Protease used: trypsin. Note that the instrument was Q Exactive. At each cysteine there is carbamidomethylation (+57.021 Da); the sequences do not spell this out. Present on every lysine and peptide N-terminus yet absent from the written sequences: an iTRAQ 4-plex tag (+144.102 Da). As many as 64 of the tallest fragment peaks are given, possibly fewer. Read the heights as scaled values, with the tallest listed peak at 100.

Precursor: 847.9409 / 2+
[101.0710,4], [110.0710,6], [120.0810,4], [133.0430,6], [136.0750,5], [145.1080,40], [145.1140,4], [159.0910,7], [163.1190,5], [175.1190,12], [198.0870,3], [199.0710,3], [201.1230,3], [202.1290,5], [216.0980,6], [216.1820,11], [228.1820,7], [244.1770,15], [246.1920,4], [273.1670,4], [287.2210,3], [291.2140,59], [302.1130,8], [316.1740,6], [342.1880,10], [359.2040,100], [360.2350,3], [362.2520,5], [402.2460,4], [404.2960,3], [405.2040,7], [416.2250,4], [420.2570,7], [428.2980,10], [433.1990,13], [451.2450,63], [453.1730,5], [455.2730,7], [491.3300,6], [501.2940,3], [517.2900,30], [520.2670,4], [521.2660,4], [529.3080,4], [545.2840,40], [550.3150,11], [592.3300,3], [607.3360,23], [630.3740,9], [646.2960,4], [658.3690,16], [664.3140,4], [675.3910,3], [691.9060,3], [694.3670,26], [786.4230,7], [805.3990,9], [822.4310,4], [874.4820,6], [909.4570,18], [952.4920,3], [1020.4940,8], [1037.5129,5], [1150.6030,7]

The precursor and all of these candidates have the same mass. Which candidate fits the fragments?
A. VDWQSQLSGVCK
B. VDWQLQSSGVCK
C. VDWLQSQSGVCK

C: VDWLQSQSGVCK.

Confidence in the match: 99%
Identified fragments: {"291.2140": "y1", "451.2450": "y2", "550.3150": "y3", "607.3360": "y4", "694.3670": "y5", "822.4310": "y6", "909.4570": "y7", "1037.5129": "y8", "1150.6030": "y9", "244.1770": "b1", "359.2040": "b2", "545.2840": "b3", "658.3690": "b4", "786.4230": "b5", "805.3990": "y6-NH3", "1020.4940": "y8-NH3", "216.1820": "a1", "517.2900": "a3", "630.3740": "a4", "198.0870": "QS-H2O internal", "216.0980": "QS internal", "302.1130": "DW internal", "101.0710": "imm Q", "133.0430": "imm C(cam)", "159.0910": "imm W", "145.1080": "whole tag"}